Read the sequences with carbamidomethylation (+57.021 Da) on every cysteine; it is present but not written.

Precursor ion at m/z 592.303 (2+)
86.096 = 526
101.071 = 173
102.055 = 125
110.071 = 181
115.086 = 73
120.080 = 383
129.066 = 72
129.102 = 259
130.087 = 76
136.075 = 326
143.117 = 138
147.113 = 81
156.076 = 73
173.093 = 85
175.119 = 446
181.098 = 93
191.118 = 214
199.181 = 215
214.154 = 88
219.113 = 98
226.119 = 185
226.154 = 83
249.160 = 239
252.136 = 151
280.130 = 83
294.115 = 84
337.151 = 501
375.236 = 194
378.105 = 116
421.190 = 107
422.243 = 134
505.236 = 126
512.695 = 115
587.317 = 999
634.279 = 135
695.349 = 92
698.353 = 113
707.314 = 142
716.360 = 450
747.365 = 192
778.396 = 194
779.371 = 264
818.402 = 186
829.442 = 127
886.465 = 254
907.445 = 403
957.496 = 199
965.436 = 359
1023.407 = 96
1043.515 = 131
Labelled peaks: 587.317 [y5+], 86.096 [L/I immonium], 337.151 [b4-H2O+], 716.360 [y6+], 175.119 [y1+], 886.465 [y8+], 957.496 [y9+], 375.236 [y3+], 226.119 [PAG internal], 829.442 [y7+], 102.055 [a1+], 698.353 [y6-H2O+], 280.130 [b3-H2O+]
Top candidate: EPAGLEPDSLR
Assignment confidence: secure, 99%
Close rivals: none close
Theoretical neutral mass: 1182.5881 Da
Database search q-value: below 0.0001
From protein: RNA recognition motif-containing protein (TGME49_320100, A0A125YP27)
Precursor neutral mass: 1182.591 Da
Order taken from the database: E1-P2, P7-D8, S9-L10

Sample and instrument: Species: Toxoplasma gondii ME49. Bead-bound proteins boiled in reducing buffer, partly separated on 12% Bis-Tris gel, Coomassie-stained, excised, reduced, alkylated, trypsin-digested in gel; 2 h C18 nanoLC on Orbitrap Eclipse, data-dependent HCD MS2. The sample: strain: ME49; extract: in-gel tryptic digest. Digestion of the proteins employed trypsin. The spectra were recorded on Orbitrap Eclipse.